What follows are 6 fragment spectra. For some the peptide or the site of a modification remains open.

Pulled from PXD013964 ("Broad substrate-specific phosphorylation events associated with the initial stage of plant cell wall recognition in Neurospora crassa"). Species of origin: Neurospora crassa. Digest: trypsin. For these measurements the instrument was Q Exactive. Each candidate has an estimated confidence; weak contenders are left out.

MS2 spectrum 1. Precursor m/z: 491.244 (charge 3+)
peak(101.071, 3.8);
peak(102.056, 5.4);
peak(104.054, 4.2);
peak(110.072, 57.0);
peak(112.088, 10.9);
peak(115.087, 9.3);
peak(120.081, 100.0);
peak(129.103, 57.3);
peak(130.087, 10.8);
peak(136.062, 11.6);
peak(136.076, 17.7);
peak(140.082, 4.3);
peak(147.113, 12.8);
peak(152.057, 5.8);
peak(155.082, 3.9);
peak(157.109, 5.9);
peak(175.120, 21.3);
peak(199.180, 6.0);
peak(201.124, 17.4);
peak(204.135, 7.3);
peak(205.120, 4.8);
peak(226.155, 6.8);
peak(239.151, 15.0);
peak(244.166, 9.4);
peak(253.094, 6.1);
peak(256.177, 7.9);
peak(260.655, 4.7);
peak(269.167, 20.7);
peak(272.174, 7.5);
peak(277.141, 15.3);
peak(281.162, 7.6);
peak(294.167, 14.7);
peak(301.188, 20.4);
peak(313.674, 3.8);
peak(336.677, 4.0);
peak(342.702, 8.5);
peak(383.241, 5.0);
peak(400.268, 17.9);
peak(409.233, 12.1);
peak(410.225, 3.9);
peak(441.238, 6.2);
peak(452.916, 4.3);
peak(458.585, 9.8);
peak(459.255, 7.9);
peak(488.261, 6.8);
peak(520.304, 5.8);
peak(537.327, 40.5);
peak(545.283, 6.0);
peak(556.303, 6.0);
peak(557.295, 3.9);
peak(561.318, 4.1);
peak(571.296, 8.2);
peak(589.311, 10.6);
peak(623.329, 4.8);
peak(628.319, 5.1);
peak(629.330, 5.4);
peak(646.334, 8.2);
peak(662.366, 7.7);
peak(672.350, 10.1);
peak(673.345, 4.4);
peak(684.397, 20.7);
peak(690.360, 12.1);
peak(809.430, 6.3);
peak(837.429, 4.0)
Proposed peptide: VRYS(+79.97)TTFHRPK
Conf.: 0.75
Not ruled out: VRYST(+79.97)TFHRPK, probability 0.20
Too few site-determining ions to place the modification firmly.
Observed mass: 1470.710 Da
Fragment ions under the best match:
| m/z | ion |
|---|---|
| 110.072 | Imm-H |
| 112.088 | Imm-R-NH3 |
| 120.081 | b2-NH3++ |
| 129.103 | y1-H2O+ |
| 130.087 | y1-NH3+ |
| 136.076 | Imm-Y |
| 147.113 | y1+ |
| 226.155 | y2-H2O+ |
| 239.151 | b2-NH3+ |
| 244.166 | y2+ |
| 256.177 | b2+ |
| 260.655 | y4-NH3++ |
| 269.167 | y4++ |
| 294.167 | internal HR |
| 342.702 | y5++ |
| 383.241 | y3-NH3+ |
| 400.268 | y3+ |
| 441.238 | internal FHR |
| 458.585 | p-H3PO4+++ |
| 488.261 | b4-H3PO4+ |
| 520.304 | y4-NH3+ |
| 537.327 | y4+ |
| 589.311 | b5-H3PO4+ |
| 684.397 | y5+ |
| 690.360 | b6-H3PO4+ |
| 837.429 | b7-H3PO4+ |

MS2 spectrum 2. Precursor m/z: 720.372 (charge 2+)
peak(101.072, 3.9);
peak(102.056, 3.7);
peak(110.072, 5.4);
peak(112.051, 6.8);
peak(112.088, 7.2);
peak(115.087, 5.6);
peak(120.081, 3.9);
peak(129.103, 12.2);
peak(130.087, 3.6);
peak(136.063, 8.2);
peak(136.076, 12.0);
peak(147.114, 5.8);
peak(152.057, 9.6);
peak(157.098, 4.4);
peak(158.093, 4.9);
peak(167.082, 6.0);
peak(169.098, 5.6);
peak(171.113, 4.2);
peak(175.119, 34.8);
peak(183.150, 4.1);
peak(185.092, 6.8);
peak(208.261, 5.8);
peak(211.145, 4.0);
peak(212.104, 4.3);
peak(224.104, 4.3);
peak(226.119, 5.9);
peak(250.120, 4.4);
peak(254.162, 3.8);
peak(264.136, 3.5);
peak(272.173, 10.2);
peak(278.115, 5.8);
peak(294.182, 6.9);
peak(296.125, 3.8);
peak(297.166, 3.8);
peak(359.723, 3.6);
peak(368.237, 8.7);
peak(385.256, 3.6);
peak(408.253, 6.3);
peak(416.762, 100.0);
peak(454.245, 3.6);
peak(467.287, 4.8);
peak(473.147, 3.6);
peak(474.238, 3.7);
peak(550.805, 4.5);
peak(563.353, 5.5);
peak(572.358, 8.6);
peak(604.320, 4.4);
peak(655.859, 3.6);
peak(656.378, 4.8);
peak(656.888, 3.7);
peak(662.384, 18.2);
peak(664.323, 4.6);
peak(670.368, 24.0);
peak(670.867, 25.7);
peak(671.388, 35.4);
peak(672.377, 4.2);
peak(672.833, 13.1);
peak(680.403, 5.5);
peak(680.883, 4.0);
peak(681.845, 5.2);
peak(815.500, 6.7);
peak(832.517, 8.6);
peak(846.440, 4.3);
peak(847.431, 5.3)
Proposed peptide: (+42.01)-SS(+79.97)PLTPPPRPIR
Conf.: 0.65
Not ruled out: (+42.01)-SSPLT(+79.97)PPPRPIR, probability 0.20; (+42.01)-S(+79.97)SPLTPPPRPIR, probability 0.10
Too few site-determining ions to place the modification firmly.
Observed mass: 1438.729 Da
Fragment ions under the best match:
| m/z | ion |
|---|---|
| 102.056 | a1+ |
| 112.088 | Imm-R-NH3 |
| 158.093 | y1-NH3+ |
| 175.119 | y1+ |
| 183.150 | internal PL-CO |
| 211.145 | internal PL |
| 254.162 | internal PR |
| 296.125 | b3-H3PO4+ |
| 359.723 | y6-NH3++ |
| 368.237 | y6++ |
| 385.256 | y3+ |
| 408.253 | y7-NH3++ |
| 416.762 | y7++ |
| 467.287 | y8++ |
| 563.353 | y10-H2O++ |
| 572.358 | y10++ |
| 655.859 | y11++ |
| 671.388 | p-H3PO4++ |
| 815.500 | y7-NH3+ |
| 832.517 | y7+ |

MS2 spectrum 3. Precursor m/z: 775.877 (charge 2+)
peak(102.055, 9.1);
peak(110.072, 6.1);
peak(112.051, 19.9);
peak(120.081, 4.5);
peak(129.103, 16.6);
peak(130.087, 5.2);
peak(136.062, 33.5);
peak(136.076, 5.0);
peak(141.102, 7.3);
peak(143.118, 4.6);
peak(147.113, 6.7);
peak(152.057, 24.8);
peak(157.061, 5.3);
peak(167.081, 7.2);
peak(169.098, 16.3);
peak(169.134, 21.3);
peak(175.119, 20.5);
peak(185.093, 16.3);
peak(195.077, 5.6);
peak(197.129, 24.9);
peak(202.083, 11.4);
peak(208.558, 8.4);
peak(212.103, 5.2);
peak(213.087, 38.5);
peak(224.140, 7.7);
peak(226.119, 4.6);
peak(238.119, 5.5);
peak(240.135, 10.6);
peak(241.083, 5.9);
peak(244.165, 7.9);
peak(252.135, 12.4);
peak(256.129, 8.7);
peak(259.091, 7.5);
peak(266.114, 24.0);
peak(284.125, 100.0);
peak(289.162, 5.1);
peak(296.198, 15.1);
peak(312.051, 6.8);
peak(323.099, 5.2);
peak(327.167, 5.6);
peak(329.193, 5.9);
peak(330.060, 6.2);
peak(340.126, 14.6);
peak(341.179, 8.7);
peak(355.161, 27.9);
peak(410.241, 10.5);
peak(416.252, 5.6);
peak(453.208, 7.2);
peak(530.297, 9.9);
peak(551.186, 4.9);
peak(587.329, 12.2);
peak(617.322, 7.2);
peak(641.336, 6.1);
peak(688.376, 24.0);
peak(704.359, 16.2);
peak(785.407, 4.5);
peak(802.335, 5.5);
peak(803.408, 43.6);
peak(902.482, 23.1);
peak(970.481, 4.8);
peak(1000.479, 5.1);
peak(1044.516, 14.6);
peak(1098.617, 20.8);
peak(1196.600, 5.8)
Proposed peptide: DPAAPVVVSSNS(+79.97)VTK
Conf.: 0.70
Not ruled out: DPAAPVVVSSNSVT(+79.97)K, probability 0.20
Too few site-determining ions to place the modification firmly.
Observed mass: 1549.739 Da
Fragment ions under the best match:
| m/z | ion |
|---|---|
| 129.103 | y1-H2O+ |
| 130.087 | y1-NH3+ |
| 147.113 | y1+ |
| 185.093 | a2+ |
| 195.077 | b2-H2O+ |
| 213.087 | b2+ |
| 240.135 | internal PAA |
| 256.129 | a3+ |
| 266.114 | b3-H2O+ |
| 284.125 | b3+ |
| 296.198 | internal PVV |
| 327.167 | a4+ |
| 355.161 | b4+ |
| 416.252 | y4-H3PO4+ |
| 530.297 | y5-H3PO4+ |
| 617.322 | y6-H3PO4+ |
| 704.359 | y7-H3PO4+ |
| 802.335 | y7+ |
| 1000.479 | y9+ |
| 1098.617 | y11-H3PO4+ |
| 1196.600 | y11+ |

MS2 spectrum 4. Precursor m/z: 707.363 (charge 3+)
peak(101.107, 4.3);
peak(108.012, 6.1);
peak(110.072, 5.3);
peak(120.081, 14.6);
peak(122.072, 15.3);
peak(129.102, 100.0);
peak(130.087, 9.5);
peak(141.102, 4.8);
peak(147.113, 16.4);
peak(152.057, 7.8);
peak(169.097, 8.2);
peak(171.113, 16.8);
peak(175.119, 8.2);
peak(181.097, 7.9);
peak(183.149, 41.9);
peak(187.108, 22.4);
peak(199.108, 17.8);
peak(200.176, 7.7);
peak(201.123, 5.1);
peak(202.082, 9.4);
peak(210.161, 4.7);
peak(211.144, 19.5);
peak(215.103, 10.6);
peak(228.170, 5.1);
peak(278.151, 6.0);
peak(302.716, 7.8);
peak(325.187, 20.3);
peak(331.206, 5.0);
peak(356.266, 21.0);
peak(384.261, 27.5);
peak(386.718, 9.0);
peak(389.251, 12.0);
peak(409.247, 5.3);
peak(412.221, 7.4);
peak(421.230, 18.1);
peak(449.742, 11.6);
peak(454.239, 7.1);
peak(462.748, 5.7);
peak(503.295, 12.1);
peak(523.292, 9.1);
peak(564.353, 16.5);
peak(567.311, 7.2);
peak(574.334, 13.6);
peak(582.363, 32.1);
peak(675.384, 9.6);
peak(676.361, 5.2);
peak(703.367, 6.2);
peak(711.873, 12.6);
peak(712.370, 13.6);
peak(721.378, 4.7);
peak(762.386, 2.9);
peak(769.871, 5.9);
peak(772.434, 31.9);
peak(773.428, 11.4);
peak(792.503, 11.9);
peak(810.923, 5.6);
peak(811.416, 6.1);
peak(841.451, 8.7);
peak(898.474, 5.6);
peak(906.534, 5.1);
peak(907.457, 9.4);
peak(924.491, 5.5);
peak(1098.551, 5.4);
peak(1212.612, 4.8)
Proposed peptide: KVGVPTPINSSTS(+79.97)PTANGGKK
Conf.: 0.95
Formula: C87H151N26O33P | Observed mass: 2119.067 Da
Fragment ions:
| m/z | ion |
|---|---|
| 101.107 | a1+ |
| 129.102 | y1-H2O+ |
| 130.087 | y1-NH3+ |
| 147.113 | y1+ |
| 200.176 | a2+ |
| 210.161 | b2-H2O+ |
| 211.144 | b2-NH3+ |
| 228.170 | b2+ |
| 325.187 | internal PIN |
| 331.206 | b7-H2O++ |
| 356.266 | a4+ |
| 384.261 | b4+ |
| 386.718 | y8++ |
| 389.251 | y4+ |
| 409.247 | internal PTPI |
| 412.221 | internal PINS |
| 421.230 | y9-H3PO4++ |
| 503.295 | y5+ |
| 523.292 | internal PTPIN |
| 564.353 | b6-H2O+ |
| 574.334 | y6+ |
| 582.363 | b6+ |
| 675.384 | y7+ |
| 769.871 | y15++ |
| 772.434 | y8+ |
| 792.503 | b8+ |
| 841.451 | y9-H3PO4+ |
| 906.534 | b9+ |

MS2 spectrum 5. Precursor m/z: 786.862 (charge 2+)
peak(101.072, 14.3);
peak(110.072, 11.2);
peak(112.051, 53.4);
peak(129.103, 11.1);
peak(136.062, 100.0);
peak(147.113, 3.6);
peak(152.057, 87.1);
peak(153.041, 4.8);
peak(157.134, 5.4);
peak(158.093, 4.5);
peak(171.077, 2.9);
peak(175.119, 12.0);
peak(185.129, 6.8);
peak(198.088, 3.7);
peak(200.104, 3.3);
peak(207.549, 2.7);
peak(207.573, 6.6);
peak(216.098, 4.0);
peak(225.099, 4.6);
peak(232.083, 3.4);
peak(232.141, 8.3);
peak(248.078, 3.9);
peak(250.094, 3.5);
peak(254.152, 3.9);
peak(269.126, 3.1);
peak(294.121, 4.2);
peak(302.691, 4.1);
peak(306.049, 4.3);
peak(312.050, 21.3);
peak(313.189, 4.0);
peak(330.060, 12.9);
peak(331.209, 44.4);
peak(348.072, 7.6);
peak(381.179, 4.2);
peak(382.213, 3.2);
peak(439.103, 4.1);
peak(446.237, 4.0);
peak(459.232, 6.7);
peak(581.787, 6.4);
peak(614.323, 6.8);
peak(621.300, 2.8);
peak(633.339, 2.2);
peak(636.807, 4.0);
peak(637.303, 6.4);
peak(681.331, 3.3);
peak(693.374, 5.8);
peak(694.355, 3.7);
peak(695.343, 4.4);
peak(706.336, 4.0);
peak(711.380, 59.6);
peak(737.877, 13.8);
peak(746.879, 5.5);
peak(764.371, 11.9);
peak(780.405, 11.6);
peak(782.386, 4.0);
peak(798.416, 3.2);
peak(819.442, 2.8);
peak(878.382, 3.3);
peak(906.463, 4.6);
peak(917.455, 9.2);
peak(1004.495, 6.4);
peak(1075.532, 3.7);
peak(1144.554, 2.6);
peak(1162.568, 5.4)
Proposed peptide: LAQSASHS(+79.97)PPADVGR
Conf.: 0.99
Formula: C62H102N21O25P | Observed mass: 1571.709 Da
Fragment ions:
| m/z | ion |
|---|---|
| 101.072 | Imm-Q |
| 110.072 | Imm-H |
| 157.134 | a2+ |
| 158.093 | y1-NH3+ |
| 175.119 | y1+ |
| 185.129 | b2+ |
| 232.141 | y2+ |
| 313.189 | b3+ |
| 331.209 | y3+ |
| 381.179 | internal PPAD |
| 382.213 | b4-H2O+ |
| 446.237 | y4+ |
| 459.232 | y9-H3PO4++ |
| 581.787 | y12-H3PO4++ |
| 614.323 | y6+ |
| 681.331 | y14-H3PO4++ |
| 693.374 | y7-H2O+ |
| 694.355 | y7-NH3+ |
| 695.343 | b7+ |
| 711.380 | y7+ |
| 737.877 | p-H3PO4++ |
| 764.371 | b8-H3PO4+ |
| 780.405 | y8-H3PO4+ |
| 878.382 | y8+ |
| 917.455 | y9-H3PO4+ |
| 1004.495 | y10-H3PO4+ |
| 1075.532 | y11-H3PO4+ |
| 1144.554 | b12-H3PO4+ |
| 1162.568 | y12-H3PO4+ |

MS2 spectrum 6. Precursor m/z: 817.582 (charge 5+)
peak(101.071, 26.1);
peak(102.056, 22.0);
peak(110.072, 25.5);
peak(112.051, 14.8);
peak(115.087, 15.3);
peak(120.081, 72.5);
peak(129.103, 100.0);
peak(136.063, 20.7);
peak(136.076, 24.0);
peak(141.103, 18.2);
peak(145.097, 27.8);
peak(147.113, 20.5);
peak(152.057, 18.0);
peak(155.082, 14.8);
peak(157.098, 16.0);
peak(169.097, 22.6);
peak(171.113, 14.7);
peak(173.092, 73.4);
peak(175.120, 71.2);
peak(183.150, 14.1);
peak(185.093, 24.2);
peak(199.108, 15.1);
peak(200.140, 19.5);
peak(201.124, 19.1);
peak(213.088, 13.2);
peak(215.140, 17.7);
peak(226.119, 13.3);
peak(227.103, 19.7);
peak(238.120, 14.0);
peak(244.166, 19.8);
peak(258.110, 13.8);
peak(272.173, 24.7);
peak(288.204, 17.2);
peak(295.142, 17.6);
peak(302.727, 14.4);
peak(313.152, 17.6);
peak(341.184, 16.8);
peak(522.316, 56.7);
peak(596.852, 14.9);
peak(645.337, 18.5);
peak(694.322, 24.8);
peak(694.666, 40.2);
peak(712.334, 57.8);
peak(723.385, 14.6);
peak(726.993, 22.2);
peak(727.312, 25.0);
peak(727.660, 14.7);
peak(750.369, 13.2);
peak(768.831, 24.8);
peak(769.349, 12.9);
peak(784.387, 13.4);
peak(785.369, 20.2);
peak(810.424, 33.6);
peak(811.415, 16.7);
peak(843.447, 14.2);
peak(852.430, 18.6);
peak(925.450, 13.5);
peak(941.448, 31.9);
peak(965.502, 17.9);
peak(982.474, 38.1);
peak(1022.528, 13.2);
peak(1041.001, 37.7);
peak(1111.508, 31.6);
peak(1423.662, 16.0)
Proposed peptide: AKQGTES(+79.97)PALATSSTPDKPASLAAGNEPSQEGDSSNPHIR
Conf.: 0.75
Not ruled out: AKQGT(+79.97)ESPALATSSTPDKPASLAAGNEPSQEGDSSNPHIR, probability 0.15
Too few site-determining ions to place the modification firmly.
Observed mass: 4082.874 Da
Fragment ions under the best match:
| m/z | ion |
|---|---|
| 101.071 | Imm-Q |
| 102.056 | Imm-E |
| 110.072 | Imm-H |
| 175.120 | y1+ |
| 200.140 | b2+ |
| 288.204 | y2+ |
| 295.142 | internal PSQ-H2O |
| 313.152 | internal PSQ |
| 341.184 | internal PDK |
| 522.316 | y4+ |
| 712.334 | y13++ |
| 723.385 | y6+ |
| 810.424 | y7+ |
| 852.430 | b9-H3PO4+ |
| 925.450 | y8+ |
| 965.502 | b10-H3PO4+ |
| 982.474 | y9+ |
| 1111.508 | y10+ |
| 1423.662 | y13+ |